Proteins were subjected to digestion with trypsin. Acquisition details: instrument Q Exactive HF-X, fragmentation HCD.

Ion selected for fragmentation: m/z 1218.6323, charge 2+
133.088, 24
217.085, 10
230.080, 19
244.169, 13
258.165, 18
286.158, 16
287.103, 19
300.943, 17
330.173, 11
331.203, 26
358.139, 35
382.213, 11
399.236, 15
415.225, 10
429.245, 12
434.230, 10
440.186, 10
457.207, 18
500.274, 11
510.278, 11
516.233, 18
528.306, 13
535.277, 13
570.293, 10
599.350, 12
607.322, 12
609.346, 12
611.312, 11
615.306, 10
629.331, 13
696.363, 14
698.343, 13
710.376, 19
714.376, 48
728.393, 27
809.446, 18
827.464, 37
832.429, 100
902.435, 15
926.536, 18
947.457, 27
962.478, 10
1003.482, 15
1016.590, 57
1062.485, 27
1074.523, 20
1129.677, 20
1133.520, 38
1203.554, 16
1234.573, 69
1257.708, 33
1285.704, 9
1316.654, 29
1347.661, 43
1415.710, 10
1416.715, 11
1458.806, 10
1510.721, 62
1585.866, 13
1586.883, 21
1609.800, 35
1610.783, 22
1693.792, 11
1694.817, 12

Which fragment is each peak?
244.169 y2 +PK, 331.203 y3 +S, 607.322 y5 +FE, 832.429 y7 +PQ, 947.457 y8 +D, 1062.485 y9 +D, 1133.520 y10 +A, 1234.573 y11 +T, 1347.661 y12 +L, 1510.721 y13 +Y, 1609.800 y14 +V, 415.225 b4, 528.306 b5 +L, 599.350 b6 +A, 714.376 b7 +D, 827.464 b8 +I, 926.536 b9 +V, 696.363 b7-H2O, 809.446 b8-H2O, 1285.704 b12-H2O, 217.085 int(SE)

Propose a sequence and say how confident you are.
VVSELADIVYLTADDPQFESPK
Assignment confidence: very high, 99%

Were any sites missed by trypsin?
Missed cleavages: none.

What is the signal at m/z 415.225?
It is b4 at m/z 415.225: the first 4 residues (VVSE), charge 1+.